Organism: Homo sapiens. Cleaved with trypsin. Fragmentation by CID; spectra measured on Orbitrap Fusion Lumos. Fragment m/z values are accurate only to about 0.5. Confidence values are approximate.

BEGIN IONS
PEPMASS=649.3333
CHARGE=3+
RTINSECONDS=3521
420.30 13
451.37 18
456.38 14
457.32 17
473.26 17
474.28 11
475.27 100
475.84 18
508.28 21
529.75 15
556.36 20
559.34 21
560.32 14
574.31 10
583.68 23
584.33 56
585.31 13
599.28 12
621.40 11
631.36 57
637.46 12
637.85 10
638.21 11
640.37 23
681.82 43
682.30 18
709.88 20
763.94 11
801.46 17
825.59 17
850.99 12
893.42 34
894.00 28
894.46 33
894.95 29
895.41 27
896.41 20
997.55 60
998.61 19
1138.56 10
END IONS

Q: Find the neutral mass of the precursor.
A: 1944.978 Da, calculated as (m/z − 1.00728) × 3.

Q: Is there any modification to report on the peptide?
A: Yep: a TMTpro tag on the N-terminus.

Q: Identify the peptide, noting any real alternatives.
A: [TMTpro]-DREEDGGGLEPAAVAR
ID confidence: very strong

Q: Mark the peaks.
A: 420.30 [b(1)+] | 475.27 [b(5)++] | 559.34 [b(2)-NH3+] | 584.33 [y(6)+] | 585.31 [y(6)+ isotope] | 621.40 [y(13)++] | 681.82 [b(10)++] | 763.94 [y(15)++] | 801.46 [b(13)++] | 850.99 [b(14)++] | 997.55 [y(11)+] | 998.61 [y(11)+ isotope]

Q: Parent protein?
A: Ribosomal RNA processing protein 36 homolog (RRP36, Q96EU6), residues 24 to 39.

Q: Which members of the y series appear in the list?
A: y6, y11, y13 and y15.

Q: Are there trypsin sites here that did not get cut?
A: 1 in total, after R2.